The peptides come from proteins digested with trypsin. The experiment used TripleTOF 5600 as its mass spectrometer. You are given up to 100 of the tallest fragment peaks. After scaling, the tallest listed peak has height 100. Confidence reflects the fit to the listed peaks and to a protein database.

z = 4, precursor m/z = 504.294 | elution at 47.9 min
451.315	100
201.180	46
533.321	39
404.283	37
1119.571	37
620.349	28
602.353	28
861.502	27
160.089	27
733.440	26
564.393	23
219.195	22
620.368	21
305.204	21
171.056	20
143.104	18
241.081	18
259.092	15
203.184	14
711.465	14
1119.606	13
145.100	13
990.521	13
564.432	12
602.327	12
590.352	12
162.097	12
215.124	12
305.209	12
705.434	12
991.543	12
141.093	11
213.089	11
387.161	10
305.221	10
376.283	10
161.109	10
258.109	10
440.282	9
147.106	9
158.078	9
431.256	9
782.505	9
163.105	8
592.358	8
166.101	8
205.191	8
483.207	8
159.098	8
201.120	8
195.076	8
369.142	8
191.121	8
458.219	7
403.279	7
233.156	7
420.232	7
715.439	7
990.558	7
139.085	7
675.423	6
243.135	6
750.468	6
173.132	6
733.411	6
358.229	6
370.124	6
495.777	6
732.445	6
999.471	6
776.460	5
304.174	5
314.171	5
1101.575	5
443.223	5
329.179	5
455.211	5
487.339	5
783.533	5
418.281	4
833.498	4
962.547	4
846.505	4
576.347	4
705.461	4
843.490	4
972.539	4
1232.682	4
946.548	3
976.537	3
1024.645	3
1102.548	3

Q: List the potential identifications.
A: [iTRAQ8plex]-VESLQEEIAFLK[iTRAQ8plex]
Est. probability: 0.99

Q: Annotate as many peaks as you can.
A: 305.209 cleaved tag, 314.171 internal-EIA, 329.179 internal-SLQ, 376.283 a1, 404.283 b1, 451.315 y1, 533.321 b2, 564.393 y2, 592.358 a3, 602.353 b3-H2O, 620.349 b3, 711.465 y3, 715.439 b4-H2O, 733.440 b4, 782.505 y4, 833.498 a5, 843.490 b5-H2O, 861.502 b5, 962.547 a6, 972.539 b6-H2O, 990.558 b6, 1024.645 y6, 1101.575 b7-H2O, 1102.548 b7-NH3, 1119.571 b7, 1232.682 b8

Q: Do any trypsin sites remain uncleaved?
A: Zero missed sites.